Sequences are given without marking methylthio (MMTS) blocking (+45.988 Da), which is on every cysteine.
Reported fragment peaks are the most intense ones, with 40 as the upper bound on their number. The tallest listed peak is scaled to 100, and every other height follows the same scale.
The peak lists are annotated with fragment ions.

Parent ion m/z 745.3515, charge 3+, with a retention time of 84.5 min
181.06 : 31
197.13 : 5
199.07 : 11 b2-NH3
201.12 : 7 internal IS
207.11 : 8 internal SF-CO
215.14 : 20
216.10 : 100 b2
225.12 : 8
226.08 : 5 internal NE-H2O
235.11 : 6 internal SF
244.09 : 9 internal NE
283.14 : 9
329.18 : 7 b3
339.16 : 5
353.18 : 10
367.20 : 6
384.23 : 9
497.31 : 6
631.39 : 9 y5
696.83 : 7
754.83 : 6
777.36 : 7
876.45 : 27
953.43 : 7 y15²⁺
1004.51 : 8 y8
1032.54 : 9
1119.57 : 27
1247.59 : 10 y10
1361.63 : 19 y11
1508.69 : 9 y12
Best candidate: SQISFYFNNEEEDNNKKK (prob. 90%)
Modifications: none | Precursor mass error: +1.8 ppm | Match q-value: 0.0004 | Protein: FACT complex subunit SPT16 (SPT16, P32558) | Position in protein: 441-458 | Species: Saccharomyces cerevisiae | Order taken from the database: S1-Q2, S4-Y6, N9-E10, E11-D13, N14-K18

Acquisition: Sample origin: Saccharomyces cerevisiae. The sample: material: whole cell lysate, affinity pulldown eluate; medium: YPD; time: mid-exponential phase. Proteins were digested with trypsin. The instrument used was Q Exactive.